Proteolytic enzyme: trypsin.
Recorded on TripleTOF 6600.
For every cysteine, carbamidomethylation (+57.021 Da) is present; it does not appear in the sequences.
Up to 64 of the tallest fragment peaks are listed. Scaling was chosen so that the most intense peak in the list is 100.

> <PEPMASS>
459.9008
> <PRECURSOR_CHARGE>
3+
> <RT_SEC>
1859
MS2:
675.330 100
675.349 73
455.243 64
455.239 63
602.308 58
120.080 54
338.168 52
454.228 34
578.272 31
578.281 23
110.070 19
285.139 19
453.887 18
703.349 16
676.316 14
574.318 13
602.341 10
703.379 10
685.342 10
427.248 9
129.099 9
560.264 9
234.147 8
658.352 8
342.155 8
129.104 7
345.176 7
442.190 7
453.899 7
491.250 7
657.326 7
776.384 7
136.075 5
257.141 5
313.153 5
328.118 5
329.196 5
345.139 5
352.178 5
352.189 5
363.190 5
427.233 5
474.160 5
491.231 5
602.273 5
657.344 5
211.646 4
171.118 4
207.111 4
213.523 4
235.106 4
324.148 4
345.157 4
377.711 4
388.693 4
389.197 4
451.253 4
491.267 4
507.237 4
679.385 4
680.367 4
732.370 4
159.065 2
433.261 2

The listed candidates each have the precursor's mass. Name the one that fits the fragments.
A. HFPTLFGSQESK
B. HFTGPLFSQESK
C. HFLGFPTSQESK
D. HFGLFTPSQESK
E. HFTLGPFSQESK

D

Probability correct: 0.99
Fragment assignments:
110.070 imm(H)
120.080 imm(F)
129.104 y1-18
234.147 y2
257.141 a2
285.139 b2
313.153 int. PSQ
324.148 b3-18
338.168 y6(2+)
342.155 b3
345.139 int. SQE
345.176 y3-18
352.178 b6(2+)
363.190 y3
388.693 y7(2+)
389.197 y7(2+) 13C
427.248 a4
442.190 int. PSQE
453.899 precursor-18(3+)
454.228 precursor-17(3+)
455.239 b4
491.250 y4
560.264 y5-18
574.318 a5
578.281 y5
602.308 b5
657.326 y6-18
675.330 y6
685.342 b6-18
703.349 b6
776.384 y7